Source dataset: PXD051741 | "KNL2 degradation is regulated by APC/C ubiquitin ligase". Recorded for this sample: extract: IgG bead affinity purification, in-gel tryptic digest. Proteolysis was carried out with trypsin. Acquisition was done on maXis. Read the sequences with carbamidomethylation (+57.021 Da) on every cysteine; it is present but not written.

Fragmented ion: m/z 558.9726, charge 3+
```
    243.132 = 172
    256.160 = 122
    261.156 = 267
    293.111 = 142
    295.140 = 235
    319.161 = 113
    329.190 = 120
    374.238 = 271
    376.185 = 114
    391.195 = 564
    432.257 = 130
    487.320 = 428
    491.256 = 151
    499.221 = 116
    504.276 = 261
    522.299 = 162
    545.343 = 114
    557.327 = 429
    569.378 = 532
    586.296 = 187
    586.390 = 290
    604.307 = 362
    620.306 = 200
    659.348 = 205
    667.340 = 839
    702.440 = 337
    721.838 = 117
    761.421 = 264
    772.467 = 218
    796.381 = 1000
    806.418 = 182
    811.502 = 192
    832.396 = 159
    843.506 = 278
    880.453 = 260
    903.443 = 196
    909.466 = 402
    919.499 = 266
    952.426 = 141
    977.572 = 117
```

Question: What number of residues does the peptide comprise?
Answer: 15 residues in total.

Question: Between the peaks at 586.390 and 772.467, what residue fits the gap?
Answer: The gap equals 186.077 and corresponds to tryptophan (W), which has a residue mass of 186.079.

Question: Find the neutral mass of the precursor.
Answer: By the relation M = (m/z − 1.00728) × 3, M is 1673.896 Da.

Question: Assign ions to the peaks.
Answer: 261.156 y2 +NK, 374.238 y3 +L, 487.320 y4 +I, 586.390 y5 +V, 772.467 y6 +W, 843.506 y7 +A, 604.307 b6, 832.396 b8 +PM, 903.443 b9 +A, 243.132 b5-H2O 2+, 586.296 b6-H2O

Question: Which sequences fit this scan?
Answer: KYPGGTPMAWVILNK
ID confidence: very strong
Also possible: none

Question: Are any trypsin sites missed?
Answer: 1 missed, following K1.

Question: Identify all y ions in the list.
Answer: y2, y3, y4, y5, y6 and y7.

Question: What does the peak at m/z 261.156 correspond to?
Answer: The signal at m/z 261.156 is annotated y2: the last 2 residues (NK), charge 1+.

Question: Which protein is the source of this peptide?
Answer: Protein trichome birefringence-like 39 (TBL39, Q9SIN2), residues 292 to 306; the same sequence is also encoded elsewhere (other genes: 3).